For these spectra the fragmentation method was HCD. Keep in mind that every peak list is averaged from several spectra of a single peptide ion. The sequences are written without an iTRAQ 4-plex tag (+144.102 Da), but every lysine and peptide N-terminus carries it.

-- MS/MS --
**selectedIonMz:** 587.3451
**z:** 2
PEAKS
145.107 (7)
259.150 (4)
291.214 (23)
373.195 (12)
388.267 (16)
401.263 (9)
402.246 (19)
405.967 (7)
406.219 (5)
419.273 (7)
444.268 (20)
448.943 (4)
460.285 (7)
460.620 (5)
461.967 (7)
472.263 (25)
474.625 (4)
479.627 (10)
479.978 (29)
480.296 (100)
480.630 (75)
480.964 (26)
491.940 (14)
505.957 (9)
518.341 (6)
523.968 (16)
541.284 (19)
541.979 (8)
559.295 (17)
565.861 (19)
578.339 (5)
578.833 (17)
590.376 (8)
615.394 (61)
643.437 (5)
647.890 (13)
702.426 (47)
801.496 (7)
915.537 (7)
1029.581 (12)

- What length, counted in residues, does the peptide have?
  8 residues in total.

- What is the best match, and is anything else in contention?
  NNVSPVQK
Confidence: very strong
Close rivals: n/a

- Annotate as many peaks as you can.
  {"291.214": "y1", "419.273": "y2", "518.341": "y3", "615.394": "y4", "702.426": "y5", "801.496": "y6", "915.537": "y7", "259.150": "b1", "373.195": "b2", "472.263": "b3", "559.295": "b4", "401.263": "y2-H2O", "402.246": "y2-NH3", "541.284": "b4-H2O", "444.268": "a3", "578.339": "p-H2O^2+", "578.833": "p-NH3^2+", "145.107": "intact tag"}